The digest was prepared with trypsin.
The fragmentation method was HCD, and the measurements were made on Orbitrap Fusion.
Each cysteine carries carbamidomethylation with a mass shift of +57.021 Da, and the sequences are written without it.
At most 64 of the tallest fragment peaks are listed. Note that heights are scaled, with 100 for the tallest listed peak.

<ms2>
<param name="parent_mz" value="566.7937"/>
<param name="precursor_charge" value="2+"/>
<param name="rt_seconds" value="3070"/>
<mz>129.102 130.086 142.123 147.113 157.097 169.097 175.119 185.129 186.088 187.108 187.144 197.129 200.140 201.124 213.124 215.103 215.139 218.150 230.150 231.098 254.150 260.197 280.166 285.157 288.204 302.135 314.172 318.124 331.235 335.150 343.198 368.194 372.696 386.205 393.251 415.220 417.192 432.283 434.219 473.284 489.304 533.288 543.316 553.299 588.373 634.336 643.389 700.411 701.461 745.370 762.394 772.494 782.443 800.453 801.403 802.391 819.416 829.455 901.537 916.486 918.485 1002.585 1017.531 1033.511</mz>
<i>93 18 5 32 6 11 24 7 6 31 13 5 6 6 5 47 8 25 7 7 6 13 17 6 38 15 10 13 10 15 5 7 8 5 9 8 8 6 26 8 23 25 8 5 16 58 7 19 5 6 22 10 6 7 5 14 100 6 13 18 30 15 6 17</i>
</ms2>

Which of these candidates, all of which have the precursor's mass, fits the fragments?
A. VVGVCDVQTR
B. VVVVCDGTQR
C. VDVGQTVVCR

Selected: C, VDVGQTVVCR. Totals of matched b and y ions: 2 for A, 2 for B and 11 for C.

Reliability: near certain, 99%
Peaks accounted for: internal VG-CO 129.102, internal VG 157.097, y1 175.119, internal GQ 186.088, a2 187.108, internal TV 201.124, b2 215.103, internal VGQ 285.157, b3 314.172, y2-NH3 318.124, y2 335.150, y6-H2O 2+ 372.696, internal VGQT 386.205, y3-NH3 417.192, y3 434.219, y4 533.288, y5 634.336, y6-NH3 745.370, y6 762.394, y7-H2O 801.403, y7-NH3 802.391, y7 819.416, y8 918.485, y9 1033.511